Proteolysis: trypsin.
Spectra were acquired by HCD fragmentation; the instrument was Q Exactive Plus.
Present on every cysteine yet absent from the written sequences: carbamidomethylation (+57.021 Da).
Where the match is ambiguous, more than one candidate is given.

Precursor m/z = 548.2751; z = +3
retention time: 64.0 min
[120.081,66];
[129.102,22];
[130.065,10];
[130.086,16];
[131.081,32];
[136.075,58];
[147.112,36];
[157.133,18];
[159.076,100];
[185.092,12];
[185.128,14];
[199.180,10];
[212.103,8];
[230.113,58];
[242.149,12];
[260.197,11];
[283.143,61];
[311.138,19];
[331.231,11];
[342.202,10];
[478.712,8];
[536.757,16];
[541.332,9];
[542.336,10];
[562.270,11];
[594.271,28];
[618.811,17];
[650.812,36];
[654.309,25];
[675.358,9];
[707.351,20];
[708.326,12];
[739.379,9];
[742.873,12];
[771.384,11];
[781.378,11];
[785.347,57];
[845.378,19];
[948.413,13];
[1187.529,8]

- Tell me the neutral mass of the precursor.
  1641.803 Da, the result of (m/z minus 1.00728) times 3.

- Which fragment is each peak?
  159.076 b(2), 230.113 b(3), 147.112 y(1), 650.812 y(11)++, 131.081 a(2), 594.271 y(10)++, 129.102 y(1)-H2O, 707.351 y(12)++, 845.378 y(7), 157.133 int(AL-CO), 618.811 y(11)-CH4SO++, 536.757 y(9)++, 130.086 y(1)-NH3, 185.128 int(AL), 242.149 int(GAL), 742.873 y(13)++, 708.326 y(6), 771.384 y(14)++, 331.231 y(3), 562.270 y(10)-CH4SO++, 781.378 y(7)-CH4SO, 260.197 y(2), 342.202 int(LLD), 739.379 y(14)-CH4SO++, 675.358 y(12)-CH4SO++, 478.712 y(8)-NH3++, 1187.529 y(10), 212.103 b(3)-H2O

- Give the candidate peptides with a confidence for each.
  {"TGALLDVQHDM[+15.9949]DALK": "very high"}

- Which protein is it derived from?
  threonine synthase (AXG93_4031s1270, A0A176WG16), residues 144 to 158 (other genes whose proteins hold it: 1).

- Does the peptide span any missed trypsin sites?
  No.

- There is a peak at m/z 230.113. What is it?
  That peak, m/z 230.113, is b(3): the first 3 residues (TGA), charge 1+.